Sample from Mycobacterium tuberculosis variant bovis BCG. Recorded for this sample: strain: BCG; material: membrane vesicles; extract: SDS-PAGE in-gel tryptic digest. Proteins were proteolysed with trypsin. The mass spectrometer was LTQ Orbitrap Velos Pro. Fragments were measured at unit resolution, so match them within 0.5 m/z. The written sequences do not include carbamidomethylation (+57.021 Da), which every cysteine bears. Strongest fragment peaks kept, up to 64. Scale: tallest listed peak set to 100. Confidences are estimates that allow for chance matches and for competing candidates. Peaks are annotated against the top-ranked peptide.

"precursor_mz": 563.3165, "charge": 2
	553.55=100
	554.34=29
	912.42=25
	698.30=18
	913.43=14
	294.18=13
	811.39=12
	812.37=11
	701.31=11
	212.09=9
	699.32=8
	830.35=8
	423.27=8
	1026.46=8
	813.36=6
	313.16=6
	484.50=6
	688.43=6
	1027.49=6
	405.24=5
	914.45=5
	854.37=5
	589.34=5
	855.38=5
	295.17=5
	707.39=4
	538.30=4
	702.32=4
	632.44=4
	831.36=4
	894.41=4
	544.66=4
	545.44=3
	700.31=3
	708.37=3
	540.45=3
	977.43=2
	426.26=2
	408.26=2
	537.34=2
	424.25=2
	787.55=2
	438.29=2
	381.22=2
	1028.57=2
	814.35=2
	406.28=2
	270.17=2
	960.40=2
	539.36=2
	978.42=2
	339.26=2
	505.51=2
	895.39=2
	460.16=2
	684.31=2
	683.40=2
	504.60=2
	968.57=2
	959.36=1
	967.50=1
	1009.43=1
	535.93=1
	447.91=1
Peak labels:
589.34: y5
688.43: y6
787.55: y7
438.29: b4
537.34: b5
894.41: b8
212.09: a2
895.39: b8 iso1
Top candidate: [Gln->pyro-Glu]-QKVVVEIDGR
Match confidence: 90%
Modifications: cyclisation to pyroglutamate on the N-terminus | Chemical formula: C49H84N14O16 | Bond coverage: 4 of 9 | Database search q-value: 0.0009 | Protein match: Biotin-dependent acyl-coenzyme A carboxylase alpha3 subunit (accA3, P96890) | Protein positions: 479-488 | Taxon: Mycobacterium tuberculosis | Observed mass: 1124.618 Da | Order not fixed by the main ion series: Q1-V3, E6-D8, G9-R10